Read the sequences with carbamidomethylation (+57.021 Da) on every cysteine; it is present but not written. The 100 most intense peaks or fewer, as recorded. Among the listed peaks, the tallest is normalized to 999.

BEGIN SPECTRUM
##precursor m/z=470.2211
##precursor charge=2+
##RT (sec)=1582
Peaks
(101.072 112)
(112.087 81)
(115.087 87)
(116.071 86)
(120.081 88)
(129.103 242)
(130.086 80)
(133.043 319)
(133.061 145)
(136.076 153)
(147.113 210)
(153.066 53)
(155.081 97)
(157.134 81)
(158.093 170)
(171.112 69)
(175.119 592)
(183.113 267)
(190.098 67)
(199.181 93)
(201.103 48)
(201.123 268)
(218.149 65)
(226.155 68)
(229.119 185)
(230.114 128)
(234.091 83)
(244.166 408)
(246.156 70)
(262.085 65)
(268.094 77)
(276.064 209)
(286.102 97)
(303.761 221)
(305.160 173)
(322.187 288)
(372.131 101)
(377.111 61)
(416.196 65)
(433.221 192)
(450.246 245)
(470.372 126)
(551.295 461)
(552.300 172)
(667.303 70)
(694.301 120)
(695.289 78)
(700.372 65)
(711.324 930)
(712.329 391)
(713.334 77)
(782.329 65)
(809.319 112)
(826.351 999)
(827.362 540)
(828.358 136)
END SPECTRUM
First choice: IDCTQFR
Estimated probability: 99%
Lower-ranked matches: none
Mods: only the fixed ones | Molecular formula: C39H62N12O13S | Error: -0.4 ppm | Intensity explained: 68% | Cleavages seen: 6 of 6 | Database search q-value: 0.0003 | Taxon: Drosophila melanogaster | Neutral mass: 938.428 Da | Order not fixed by the main ion series: none
Identified fragments:
| m/z | ion |
|---|---|
| 101.07 | Imm-Q |
| 112.09 | Imm-R-NH3 |
| 120.08 | Imm-F |
| 133.04 | Imm-C(cam) |
| 158.09 | y(1)-NH3 |
| 175.12 | y(1) |
| 201.12 | a(2) |
| 229.12 | b(2) |
| 230.11 | int TQ |
| 234.09 | int CT-CO |
| 262.09 | int CT |
| 276.06 | int DC |
| 305.16 | y(2)-NH3 |
| 322.19 | y(2) |
| 377.11 | int DCT |
| 433.22 | y(3)-NH3 |
| 450.25 | y(3) |
| 551.30 | y(4) |
| 552.30 | y(4) M+1 |
| 694.30 | y(5)-NH3 |
| 711.32 | y(5) |
| 712.33 | y(5) M+1 |
| 713.33 | y(5) M+2 |
| 809.32 | y(6)-NH3 |
| 826.35 | y(6) |
| 827.36 | y(6) M+1 |
| 828.36 | y(6) M+2 |

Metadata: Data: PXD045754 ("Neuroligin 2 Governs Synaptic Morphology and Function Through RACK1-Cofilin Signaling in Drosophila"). Taxonomy: Drosophila melanogaster. Conditions of this sample: extract: affinity pull-down. Cleavage enzyme: trypsin. Fragment spectra were generated by HCD and measured on Q Exactive.